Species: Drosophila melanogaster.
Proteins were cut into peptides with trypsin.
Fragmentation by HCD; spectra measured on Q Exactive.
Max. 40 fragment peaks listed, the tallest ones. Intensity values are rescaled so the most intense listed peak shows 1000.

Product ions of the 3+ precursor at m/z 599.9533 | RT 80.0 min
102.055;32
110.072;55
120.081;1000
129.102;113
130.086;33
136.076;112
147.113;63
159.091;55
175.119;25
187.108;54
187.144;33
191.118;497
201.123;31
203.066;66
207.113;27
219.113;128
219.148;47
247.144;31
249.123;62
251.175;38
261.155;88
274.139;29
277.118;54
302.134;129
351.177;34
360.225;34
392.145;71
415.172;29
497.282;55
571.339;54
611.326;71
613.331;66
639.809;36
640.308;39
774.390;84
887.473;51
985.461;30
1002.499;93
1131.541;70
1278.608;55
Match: AFSDVFEDLYNHVNK, probability 99%
Theoretical neutral mass: 1796.8370 Da | Mass error: +0.6 ppm | Cleavages seen: 11 of 14 | Organism: Drosophila melanogaster | Order not fixed by the main ion series: A1-F2, S3-V5
Ion assignments:
102.055;32 <E immonium>
110.072;55 <H immonium>
120.081;1000 <F immonium>
129.102;113 <y1-H2O>
130.086;33 <y1-NH3>
136.076;112 <Y immonium>
147.113;63 <y1>
159.091;55 <?>
175.119;25 <?>
187.108;54 <?>
187.144;33 <?>
191.118;497 <a2>
201.123;31 <?>
203.066;66 <SD internal>
207.113;27 <?>
219.113;128 <b2>
219.148;47 <VF-CO internal>
247.144;31 <VF internal>
249.123;62 <FE-CO internal>
251.175;38 <?>
261.155;88 <y2>
274.139;29 <?>
277.118;54 <FE internal>
302.134;129 <SDV internal>
351.177;34 <NHV internal>
360.225;34 <y3>
392.145;71 <FED internal>
415.172;29 <YNH internal>
497.282;55 <y4>
571.339;54 <?>
611.326;71 <y5>
613.331;66 <?>
639.809;36 <y10(2+)>
640.308;39 <y10(2+) isotope>
774.390;84 <y6>
887.473;51 <y7>
985.461;30 <?>
1002.499;93 <y8>
1131.541;70 <y9>
1278.608;55 <y10>